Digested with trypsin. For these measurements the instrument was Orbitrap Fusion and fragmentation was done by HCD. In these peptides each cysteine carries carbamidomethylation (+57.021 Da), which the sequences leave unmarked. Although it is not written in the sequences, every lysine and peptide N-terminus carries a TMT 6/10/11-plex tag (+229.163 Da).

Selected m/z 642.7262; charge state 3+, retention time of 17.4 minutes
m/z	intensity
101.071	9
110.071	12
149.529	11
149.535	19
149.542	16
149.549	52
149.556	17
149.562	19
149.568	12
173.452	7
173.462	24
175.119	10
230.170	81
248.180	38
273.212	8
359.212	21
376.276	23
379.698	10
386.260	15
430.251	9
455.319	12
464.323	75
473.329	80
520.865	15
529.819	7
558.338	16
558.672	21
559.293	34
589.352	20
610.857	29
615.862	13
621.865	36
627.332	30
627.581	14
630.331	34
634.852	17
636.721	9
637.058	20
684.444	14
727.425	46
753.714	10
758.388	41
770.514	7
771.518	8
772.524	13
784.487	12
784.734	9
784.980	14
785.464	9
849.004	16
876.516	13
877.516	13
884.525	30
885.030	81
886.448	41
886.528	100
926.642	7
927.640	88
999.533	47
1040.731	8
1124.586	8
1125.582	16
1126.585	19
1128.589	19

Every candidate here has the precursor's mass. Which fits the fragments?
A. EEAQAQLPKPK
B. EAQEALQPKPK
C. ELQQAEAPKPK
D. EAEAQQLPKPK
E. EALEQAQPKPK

Candidate D.

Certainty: secure, 99%
Assignments:
- 101.071: imm(Q)
- 230.170: tag ion
- 359.212: b1
- 376.276: y1
- 430.251: b2
- 455.319: y2-H2O
- 464.323: y4 2+
- 473.329: y2
- 520.865: y5 2+
- 559.293: b3
- 630.331: b4
- 636.721: prec-H2O 3+
- 637.058: prec-H2O 3+ isotope
- 684.444: y8 2+
- 727.425: b9 2+
- 758.388: b5
- 784.487: y10 2+
- 886.448: b6
- 927.640: y4
- 999.533: b7
- 1040.731: y5